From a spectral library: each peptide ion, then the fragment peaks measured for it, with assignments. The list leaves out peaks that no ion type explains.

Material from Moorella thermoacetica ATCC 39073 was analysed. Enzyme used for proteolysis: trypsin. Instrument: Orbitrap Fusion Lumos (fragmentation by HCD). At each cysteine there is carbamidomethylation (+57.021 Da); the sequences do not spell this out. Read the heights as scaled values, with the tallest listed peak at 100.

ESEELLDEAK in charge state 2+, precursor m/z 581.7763
129.103 <35> (y1-H2O+)
130.087 <14> (y1-NH3+)
147.113 <33> (y1+)
189.087 <22> (a2+)
199.072 <33> (b2-H2O+)
200.140 <9> (y2-H2O+)
201.123 <8> (y2-NH3+)
217.082 <18> (b2+)
218.150 <42> (y2+)
316.115 <8> (int(DEA))
328.114 <34> (b3-H2O+)
329.183 <28> (y3-H2O+)
346.123 <10> (b3+)
347.193 <26> (y3+)
354.168 <9> (int(EEL-H2O))
358.163 <12> (int(LDE))
372.177 <15> (int(EEL))
457.157 <34> (b4-H2O+)
462.220 <83> (y4+)
471.248 <9> (int(ELLD))
575.305 <100> (y5+)
688.389 <70> (y6+)
799.424 <18> (y7-H2O+)
817.432 <45> (y7+)
928.470 <9> (y8-H2O+)
946.476 <24> (y8+)
1033.506 <12> (y9+)
Estimated probability: 99%

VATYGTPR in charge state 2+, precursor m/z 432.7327
136.076 <23> (immonium Y)
143.118 <52> (a2+)
145.098 <5> (int(AT-CO))
155.081 <3> (int(AT-H2O))
157.109 <3> (y1-H2O+)
158.092 <5> (y1-NH3+)
171.113 <37> (b2+)
173.092 <7> (int(AT))
175.119 <25> (y1+)
193.098 <2> (int(YG-CO))
221.091 <4> (int(YG))
237.123 <41> (int(TY-CO))
244.166 <4> (a3+)
247.108 <11> (int(TY-H2O))
254.149 <8> (b3-H2O+)
255.145 <34> (y2-NH3+)
265.118 <6> (int(TY))
272.171 <15> (y2+)
297.156 <5> (y5++)
322.140 <3> (int(TYG))
338.677 <4> (y6-H2O++)
355.208 <5> (y3-H2O+)
373.220 <7> (y3+)
374.193 <16> (y7-H2O++)
412.231 <21> (y4-H2O+)
430.241 <98> (y4+)
575.295 <5> (y5-H2O+)
576.278 <3> (y5-NH3+)
676.341 <9> (y6-H2O+)
677.327 <2> (y6-NH3+)
694.353 <100> (y6+)
747.379 <18> (y7-H2O+)
765.389 <53> (y7+)
Estimated probability: 99%